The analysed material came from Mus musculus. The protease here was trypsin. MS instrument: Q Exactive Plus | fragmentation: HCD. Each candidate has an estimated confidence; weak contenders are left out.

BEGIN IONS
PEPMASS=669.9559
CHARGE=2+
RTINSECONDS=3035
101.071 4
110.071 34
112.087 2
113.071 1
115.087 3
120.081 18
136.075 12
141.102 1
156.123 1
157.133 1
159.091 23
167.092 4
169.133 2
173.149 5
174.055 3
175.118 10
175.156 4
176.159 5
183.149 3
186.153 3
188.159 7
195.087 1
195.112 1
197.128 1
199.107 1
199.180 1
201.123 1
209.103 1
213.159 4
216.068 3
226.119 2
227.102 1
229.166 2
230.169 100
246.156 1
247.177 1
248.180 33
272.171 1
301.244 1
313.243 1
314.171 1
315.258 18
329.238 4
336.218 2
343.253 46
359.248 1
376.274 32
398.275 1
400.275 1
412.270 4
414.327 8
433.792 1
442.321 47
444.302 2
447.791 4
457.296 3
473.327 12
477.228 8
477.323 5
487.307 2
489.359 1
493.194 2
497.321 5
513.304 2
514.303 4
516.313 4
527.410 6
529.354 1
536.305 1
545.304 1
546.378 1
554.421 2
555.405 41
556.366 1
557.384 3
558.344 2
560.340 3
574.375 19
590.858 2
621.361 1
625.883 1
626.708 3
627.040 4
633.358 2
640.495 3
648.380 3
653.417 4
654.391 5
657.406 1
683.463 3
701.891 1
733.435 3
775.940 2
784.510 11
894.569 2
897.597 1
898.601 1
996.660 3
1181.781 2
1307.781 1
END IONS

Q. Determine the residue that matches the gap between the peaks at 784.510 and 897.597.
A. Peak-to-peak difference 113.087; matches leucine or isoleucine (L/I), residue mass 113.084.

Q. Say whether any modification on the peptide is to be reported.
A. Yes, record a TMT 6/10/11-plex tag on the N-terminus and a TMT 6/10/11-plex tag on K8.

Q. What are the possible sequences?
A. [+229.1629]-LVILPPTK[+229.1629] 0.99

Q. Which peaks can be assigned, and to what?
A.
* 230.169 = cleaved tag
* 442.321 = b2
* 343.253 = b1
* 555.405 = b3
* 376.274 = y1
* 574.375 = y3
* 315.258 = a1
* 784.510 = y5
* 414.327 = a2
* 527.410 = a3
* 477.323 = y2
* 653.417 = y4-H2O
* 996.660 = y7
* 336.218 = y4^2+
* 556.366 = y3-H2O
* 897.597 = y6
* 359.248 = y1-NH3

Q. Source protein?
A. Signal-induced proliferation-associated protein 1 (Sipa1, P46062), residues 793 to 800.

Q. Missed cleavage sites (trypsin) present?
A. None.

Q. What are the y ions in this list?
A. y1, y2, y3, y4, y5, y6 and y7.

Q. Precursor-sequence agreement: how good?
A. m/z calculated: 669.9599. Resulting error: -5.9 ppm.